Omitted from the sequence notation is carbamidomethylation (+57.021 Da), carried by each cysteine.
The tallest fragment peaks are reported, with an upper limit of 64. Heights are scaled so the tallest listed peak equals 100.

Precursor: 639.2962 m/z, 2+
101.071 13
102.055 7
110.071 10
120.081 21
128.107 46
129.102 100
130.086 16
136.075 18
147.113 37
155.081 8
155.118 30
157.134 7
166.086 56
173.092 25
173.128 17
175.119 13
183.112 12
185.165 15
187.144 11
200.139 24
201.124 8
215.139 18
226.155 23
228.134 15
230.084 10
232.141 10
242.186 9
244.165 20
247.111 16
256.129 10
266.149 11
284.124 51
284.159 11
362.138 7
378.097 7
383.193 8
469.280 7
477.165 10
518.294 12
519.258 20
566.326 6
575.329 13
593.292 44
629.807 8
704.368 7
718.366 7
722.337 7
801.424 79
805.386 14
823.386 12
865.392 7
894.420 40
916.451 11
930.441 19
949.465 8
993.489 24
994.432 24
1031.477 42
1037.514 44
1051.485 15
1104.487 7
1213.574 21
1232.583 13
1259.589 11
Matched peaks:
y(1) 147.113
y(5) 518.294
y(6) 704.368
y(7) 801.424
y(8) 916.451
y(9) 1031.477
b(2) 247.111
b(3) 362.138
b(4) 477.165
y(1)-H2O 129.102
y(1)-NH3 130.086
b(2)-CH4SO 183.112
imm(Q) 101.071
Proposed peptide: VM(ox)DDPWGSVQK
Reliability: 99%
Other possibilities: nothing close
Matched intensity: 29%
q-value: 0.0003
Measured neutral mass: 1276.578 Da
Order not fixed by the main ion series: V1-M2, G7-Q10

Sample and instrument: Taxonomy: Nicotiana benthamiana. Conditions of this sample: material: leaf nuclear fractions and isolated Cajal bodies; extract: fluorescence-activated sorted nuclei and particles, crosslink reversed; method: label-free, Orbitrap Exploris 480, top20 HCD; pooled peak list. Digested with trypsin. Fragment peaks have been charge-reduced to 1+ wherever their charge could be determined.